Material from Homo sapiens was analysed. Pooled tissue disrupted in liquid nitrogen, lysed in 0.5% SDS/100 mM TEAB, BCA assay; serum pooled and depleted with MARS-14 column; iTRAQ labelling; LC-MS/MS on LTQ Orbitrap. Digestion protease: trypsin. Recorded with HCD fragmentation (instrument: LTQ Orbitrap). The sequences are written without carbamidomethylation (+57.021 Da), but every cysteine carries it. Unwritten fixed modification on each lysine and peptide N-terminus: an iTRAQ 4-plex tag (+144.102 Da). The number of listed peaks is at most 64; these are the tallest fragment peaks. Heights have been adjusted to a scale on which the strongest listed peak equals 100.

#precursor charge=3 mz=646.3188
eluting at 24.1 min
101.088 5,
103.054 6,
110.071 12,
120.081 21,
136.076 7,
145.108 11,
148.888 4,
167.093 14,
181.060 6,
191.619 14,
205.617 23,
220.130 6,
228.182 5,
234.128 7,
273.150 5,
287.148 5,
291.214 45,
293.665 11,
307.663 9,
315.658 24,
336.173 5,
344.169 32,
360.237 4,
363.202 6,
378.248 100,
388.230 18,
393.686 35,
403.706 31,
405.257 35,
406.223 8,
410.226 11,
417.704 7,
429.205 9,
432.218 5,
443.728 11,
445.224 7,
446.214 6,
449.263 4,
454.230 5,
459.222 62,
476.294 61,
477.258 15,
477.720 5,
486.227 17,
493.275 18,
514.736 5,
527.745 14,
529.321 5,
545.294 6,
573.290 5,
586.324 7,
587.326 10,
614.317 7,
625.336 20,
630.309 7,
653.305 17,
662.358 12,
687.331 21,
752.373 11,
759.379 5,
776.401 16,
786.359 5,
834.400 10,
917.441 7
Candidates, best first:
- FNAHGDANTIVCN(+0.98)SK | 99%
Modifications: deamidation on N13
Chemical formula: C76[13C]6H129N23[15N]2O27S
Protein match: Galectin-1 (LGALS1, P09382)
Measured neutral mass: 1935.935 Da
Fragment annotation:
m/z 291.214: y1
m/z 378.248: y2
m/z 493.275: y3
m/z 653.305: y4
m/z 752.373: y5
m/z 406.223: b2
m/z 477.258: b3
m/z 614.317: b4
m/z 307.663: b4++
m/z 336.173: b5++
m/z 786.359: b6
m/z 393.686: b6++
m/z 429.205: b7++
m/z 486.227: b8++
m/z 360.237: y2-H2O
m/z 527.745: b9-H2O++
m/z 449.263: a3
m/z 586.324: a4
m/z 110.071: Imm-H
m/z 120.081: Imm-F
m/z 145.108: cleaved tag